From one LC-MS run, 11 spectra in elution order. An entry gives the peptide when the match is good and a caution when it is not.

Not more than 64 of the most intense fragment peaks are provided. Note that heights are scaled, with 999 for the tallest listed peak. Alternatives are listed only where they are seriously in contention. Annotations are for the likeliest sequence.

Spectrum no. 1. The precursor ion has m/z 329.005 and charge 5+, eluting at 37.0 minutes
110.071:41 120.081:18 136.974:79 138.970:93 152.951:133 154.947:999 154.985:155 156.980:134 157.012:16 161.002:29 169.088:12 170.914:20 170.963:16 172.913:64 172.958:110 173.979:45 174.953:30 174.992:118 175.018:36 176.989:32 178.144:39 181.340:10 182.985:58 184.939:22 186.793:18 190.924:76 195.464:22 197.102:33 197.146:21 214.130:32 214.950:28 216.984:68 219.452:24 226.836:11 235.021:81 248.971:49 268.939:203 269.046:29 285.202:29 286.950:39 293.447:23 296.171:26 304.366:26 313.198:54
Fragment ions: nothing assigned
Putative peptide: not identified

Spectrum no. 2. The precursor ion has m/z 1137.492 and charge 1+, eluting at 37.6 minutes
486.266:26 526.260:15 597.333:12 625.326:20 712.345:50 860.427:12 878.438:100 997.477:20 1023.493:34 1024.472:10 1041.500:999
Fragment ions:
597.333,b5
712.345,b6
Putative peptide: KEEPLDDEY
Chance of being right: 50%

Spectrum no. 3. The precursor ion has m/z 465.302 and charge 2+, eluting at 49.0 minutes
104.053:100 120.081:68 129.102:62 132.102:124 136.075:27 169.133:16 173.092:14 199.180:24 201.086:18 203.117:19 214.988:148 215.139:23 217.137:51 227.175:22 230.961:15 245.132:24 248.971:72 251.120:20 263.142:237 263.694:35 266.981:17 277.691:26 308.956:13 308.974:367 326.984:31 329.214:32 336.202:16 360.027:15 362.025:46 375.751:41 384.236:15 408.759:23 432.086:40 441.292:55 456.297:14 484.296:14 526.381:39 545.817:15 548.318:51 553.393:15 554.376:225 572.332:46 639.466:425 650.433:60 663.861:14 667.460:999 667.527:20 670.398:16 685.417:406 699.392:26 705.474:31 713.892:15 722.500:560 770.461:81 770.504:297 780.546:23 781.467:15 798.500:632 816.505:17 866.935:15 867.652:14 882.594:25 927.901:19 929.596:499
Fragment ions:
132.102,y1
263.142,y2
441.292,b4
554.376,b5
277.691,b5(2+)
667.460,b6
798.500,b7
245.132,y2-H2O
650.433,b6-NH3
781.467,b7-NH3
526.381,a5
639.466,a6
770.504,a7
456.297,p-H2O(2+)
929.596,p
104.053,imm M
Putative peptide: KRGVLLML
Chance of being right: 80%

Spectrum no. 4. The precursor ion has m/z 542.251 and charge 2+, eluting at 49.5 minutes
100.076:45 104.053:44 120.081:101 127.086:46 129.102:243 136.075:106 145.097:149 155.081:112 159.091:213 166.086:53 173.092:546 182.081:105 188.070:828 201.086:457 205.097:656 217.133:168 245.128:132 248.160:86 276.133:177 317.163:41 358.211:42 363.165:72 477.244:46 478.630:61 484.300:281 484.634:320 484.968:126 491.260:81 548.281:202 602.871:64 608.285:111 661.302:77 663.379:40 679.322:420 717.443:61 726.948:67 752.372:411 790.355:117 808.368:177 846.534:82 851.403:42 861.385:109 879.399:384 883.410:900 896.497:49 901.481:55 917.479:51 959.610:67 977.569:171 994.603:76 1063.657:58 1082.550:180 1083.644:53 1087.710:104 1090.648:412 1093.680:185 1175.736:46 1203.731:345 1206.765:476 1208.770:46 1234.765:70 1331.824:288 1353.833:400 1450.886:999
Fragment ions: nothing assigned
Putative peptide: unknown

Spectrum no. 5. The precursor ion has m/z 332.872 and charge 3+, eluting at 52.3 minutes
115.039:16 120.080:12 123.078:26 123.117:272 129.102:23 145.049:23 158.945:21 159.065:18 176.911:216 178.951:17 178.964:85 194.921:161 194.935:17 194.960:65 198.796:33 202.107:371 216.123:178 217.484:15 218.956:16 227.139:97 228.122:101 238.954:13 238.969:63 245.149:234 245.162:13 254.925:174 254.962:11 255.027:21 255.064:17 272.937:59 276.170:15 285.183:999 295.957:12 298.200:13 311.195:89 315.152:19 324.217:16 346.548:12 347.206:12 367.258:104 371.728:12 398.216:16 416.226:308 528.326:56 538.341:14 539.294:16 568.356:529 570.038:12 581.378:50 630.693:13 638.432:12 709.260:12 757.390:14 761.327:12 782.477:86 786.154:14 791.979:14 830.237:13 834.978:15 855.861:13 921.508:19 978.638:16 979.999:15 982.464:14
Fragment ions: nothing assigned
Putative peptide: unassigned

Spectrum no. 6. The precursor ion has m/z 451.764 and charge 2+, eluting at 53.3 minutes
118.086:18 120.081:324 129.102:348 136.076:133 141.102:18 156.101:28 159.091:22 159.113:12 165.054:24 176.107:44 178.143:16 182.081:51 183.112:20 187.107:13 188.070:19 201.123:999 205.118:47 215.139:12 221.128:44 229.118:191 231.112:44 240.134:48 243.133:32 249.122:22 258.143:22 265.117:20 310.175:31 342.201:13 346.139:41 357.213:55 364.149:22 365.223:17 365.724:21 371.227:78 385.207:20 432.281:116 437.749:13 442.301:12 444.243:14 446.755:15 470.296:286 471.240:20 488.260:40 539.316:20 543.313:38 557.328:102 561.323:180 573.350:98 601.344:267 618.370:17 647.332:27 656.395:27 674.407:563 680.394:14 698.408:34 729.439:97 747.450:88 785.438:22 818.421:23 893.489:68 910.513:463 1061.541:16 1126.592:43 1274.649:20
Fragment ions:
118.086,y1
205.118,y2
432.281,y4
561.323,y5
674.407,y6
229.118,b2
342.201,b3
471.240,b4
698.408,b6
785.438,b7
187.107,y2-H2O
543.313,y5-H2O
656.395,y6-H2O
680.394,b6-H2O
201.123,a2
215.139,LE-CO internal
240.134,EK-H2O internal
243.133,LE internal
258.143,EK internal
357.213,EKV internal
371.227,LEK internal
444.243,EKVS internal
470.296,LEKV internal
Putative peptide: DILEKVSV
Chance of being right: 80%

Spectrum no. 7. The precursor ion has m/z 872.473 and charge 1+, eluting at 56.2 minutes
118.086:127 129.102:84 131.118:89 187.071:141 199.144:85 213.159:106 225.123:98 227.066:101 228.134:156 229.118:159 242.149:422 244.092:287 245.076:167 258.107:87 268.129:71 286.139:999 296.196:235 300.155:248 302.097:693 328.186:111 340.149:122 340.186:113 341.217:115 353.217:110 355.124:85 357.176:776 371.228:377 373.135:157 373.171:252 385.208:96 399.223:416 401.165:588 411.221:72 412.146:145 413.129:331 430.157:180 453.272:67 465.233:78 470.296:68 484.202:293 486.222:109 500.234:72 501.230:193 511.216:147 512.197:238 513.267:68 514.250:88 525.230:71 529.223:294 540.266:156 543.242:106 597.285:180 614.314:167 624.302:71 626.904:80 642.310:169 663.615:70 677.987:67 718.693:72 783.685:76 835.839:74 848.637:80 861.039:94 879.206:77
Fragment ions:
118.086,y1
187.071,b2
244.092,b3
373.135,b4
430.157,b5
529.223,b6
642.310,b7
213.159,y2-H2O
355.124,b4-H2O
412.146,b5-H2O
511.216,b6-H2O
624.302,b7-H2O
501.230,a6
614.314,a7
Putative peptide: GEGEGVLLV
Chance of being right: 95%
Modified residues: none
Chemical formula: C38H65N9O14
Calculated mass: 871.4651 Da
Bonds covered: 7 of 8
Residues whose order the peaks leave open: G1-E2

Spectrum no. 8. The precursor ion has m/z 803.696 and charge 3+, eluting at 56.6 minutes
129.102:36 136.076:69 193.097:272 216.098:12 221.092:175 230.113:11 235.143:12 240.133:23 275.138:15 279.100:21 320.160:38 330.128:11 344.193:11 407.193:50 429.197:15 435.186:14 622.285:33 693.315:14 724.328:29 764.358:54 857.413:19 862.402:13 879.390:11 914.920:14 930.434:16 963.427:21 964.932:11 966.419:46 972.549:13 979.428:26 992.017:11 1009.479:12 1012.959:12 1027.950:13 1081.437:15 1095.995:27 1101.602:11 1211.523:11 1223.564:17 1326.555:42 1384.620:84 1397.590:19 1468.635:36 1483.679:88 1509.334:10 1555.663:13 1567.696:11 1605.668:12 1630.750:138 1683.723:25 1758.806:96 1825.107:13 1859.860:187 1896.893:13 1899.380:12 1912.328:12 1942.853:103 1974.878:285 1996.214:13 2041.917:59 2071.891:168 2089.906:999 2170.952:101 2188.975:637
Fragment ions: nothing assigned
Putative peptide: no peptide assigned

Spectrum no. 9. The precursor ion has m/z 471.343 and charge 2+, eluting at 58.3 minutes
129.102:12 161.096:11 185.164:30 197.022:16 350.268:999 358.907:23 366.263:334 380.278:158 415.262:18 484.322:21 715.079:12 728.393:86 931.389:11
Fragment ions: nothing assigned
Putative peptide: none found

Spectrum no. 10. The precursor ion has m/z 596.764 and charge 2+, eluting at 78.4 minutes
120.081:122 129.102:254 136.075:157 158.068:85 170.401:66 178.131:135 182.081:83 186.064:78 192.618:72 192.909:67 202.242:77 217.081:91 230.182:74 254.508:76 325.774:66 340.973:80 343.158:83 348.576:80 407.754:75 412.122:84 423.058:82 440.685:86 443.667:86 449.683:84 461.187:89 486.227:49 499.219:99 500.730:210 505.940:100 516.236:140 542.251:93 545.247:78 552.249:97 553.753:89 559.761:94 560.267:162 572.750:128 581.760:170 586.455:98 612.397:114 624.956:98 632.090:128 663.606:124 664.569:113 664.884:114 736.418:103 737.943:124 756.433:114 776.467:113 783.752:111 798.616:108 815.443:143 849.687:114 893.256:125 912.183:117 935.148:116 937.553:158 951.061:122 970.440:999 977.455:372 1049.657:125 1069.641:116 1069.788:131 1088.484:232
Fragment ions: nothing assigned
Putative peptide: no confident match

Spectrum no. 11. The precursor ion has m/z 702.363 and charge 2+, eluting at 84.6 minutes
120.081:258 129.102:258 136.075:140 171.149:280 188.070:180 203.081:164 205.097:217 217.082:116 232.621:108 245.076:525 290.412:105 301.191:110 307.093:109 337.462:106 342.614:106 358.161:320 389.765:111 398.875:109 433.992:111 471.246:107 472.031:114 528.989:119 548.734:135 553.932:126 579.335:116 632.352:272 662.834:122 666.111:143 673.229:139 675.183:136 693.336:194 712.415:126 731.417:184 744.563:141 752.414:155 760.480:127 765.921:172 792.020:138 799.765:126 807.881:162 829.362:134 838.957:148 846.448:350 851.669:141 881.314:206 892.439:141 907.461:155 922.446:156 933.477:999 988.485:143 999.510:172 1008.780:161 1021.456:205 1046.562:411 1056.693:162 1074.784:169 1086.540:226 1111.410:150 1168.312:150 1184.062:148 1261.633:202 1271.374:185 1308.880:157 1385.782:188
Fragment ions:
205.097,y1
632.352,y5
731.417,y6
846.448,y7
933.477,y8
1046.562,y9
245.076,b2
358.161,b3
471.246,b4
1086.540,b10
217.082,a2
Putative peptide: DEILSDVASRLW
Chance of being right: 99%
Modified residues: none
Chemical formula: C62H98N16O21
Calculated mass: 1402.7092 Da
Bonds covered: 8 of 11
Residues whose order the peaks leave open: D1-E2, A8-R10

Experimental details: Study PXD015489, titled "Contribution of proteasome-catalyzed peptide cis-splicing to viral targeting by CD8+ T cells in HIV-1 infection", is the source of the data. The sample was sourced from Homo sapiens. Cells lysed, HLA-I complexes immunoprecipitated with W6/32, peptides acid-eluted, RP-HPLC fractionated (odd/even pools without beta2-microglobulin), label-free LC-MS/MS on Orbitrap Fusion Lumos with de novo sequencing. Sample conditions: strain: C8166; material: T cell line cells; treatment: HIV-1 IIIB infection; extract: HLA class I-bound peptides (W6/32 immunoprecipitation). The workflow contained no protease digestion step. Run on Orbitrap Fusion Lumos.